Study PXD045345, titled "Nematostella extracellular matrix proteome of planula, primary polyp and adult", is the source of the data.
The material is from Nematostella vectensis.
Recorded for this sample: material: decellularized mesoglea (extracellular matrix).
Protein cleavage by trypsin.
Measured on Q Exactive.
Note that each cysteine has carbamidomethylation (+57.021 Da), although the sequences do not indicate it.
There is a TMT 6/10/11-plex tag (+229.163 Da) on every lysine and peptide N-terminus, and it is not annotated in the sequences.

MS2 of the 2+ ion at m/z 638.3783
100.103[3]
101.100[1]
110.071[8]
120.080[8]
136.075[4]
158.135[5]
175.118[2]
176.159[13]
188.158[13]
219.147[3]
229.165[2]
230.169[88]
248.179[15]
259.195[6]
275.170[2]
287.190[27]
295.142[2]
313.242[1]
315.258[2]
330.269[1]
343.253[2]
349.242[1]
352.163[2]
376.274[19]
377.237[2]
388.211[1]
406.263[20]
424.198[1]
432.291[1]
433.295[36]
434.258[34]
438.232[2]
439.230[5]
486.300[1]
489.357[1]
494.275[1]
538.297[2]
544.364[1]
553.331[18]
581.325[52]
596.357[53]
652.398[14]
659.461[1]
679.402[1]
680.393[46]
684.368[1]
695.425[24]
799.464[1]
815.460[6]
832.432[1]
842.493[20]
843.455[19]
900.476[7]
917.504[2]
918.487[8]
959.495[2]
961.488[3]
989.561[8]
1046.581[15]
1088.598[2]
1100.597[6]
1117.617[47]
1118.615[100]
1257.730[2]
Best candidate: GFFVYGK, 0.99
PTMs: only the fixed ones
Formula: C58[13C]8H96N10[15N]2O13
Monoisotopic mass: 1274.7429 Da
Mass error: -0.7 ppm
From protein: Enoyl-CoA hydratase (NEMVEDRAFT_v1g195800, A7T5A3)
Position in protein: 279-285
Species: Nematostella vectensis
Residues whose order the peaks leave open: none
Peak labels:
- 120.080: immonium F
- 136.075: immonium Y
- 230.169: tag ion
- 259.195: a1+
- 287.190: b1+
- 295.142: int. FF
- 376.274: y1+
- 406.263: a2+
- 433.295: y2+
- 434.258: b2+
- 553.331: a3+
- 581.325: b3+
- 596.357: y3+
- 652.398: a4+
- 680.393: b4+
- 695.425: y4+
- 815.460: a5+
- 842.493: y5+
- 843.455: b5+
- 900.476: b6+
- 989.561: y6+